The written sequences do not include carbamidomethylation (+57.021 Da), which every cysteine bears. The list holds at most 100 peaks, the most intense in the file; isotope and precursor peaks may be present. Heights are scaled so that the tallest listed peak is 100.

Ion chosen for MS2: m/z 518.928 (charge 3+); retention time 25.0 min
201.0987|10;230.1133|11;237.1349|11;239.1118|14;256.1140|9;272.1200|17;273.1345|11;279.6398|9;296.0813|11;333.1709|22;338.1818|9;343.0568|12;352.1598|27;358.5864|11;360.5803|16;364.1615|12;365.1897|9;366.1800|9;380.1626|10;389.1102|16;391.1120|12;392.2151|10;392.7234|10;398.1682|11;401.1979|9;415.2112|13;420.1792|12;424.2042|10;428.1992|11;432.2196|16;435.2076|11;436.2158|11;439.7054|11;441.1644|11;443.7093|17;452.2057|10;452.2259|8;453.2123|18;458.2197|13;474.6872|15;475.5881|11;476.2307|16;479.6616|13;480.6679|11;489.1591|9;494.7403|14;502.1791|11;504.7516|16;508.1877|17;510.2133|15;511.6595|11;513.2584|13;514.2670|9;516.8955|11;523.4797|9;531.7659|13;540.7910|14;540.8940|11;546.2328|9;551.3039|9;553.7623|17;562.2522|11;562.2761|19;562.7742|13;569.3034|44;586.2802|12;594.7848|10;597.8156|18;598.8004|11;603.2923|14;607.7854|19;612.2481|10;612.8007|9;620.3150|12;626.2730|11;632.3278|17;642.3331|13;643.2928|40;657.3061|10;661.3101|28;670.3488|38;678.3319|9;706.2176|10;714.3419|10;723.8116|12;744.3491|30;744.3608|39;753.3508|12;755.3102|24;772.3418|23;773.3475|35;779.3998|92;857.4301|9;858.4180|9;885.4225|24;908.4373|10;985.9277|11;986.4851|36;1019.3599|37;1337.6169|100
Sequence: DRWQGELTHVDAK [99%]
Molecular formula: C67H103N21O22
Monoisotopic mass: 1553.7587 Da
Explained intensity: 35%
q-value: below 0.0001
From protein: Malate synthase (CCNA_01843, A0A0H3C7J5)
Position in protein: 136-148
Neutral mass: 1553.762 Da
Stretches of unproven order: D1-R2, A12-K13
Labelled peaks: 333.17 y3; 569.30 y5; 670.35 y6; 392.22 y7 2+; 642.33 y11 2+; 458.22 b3; 586.28 b4; 643.29 b5; 772.34 b6; 885.42 b7; 986.49 b8; 562.28 b9 2+; 1337.62 b11; 415.21 y4-NH3; 551.30 y5-H2O; 626.27 b5-NH3; 755.31 b6-NH3; 553.76 b9-NH3 2+; 603.29 b10-NH3 2+; 857.43 a7; 513.26 precursor-NH3 3+; 338.18 internal-THV; 352.16 internal-HVD; 453.21 internal-THVD; 562.77 b9 2+ isotope

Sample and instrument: The sample analysed here came from Caulobacter vibrioides NA1000. Experimental condition: strain: NA1000; material: whole cells. The proteins had been digested by trypsin. Source instrument: timsTOF Pro.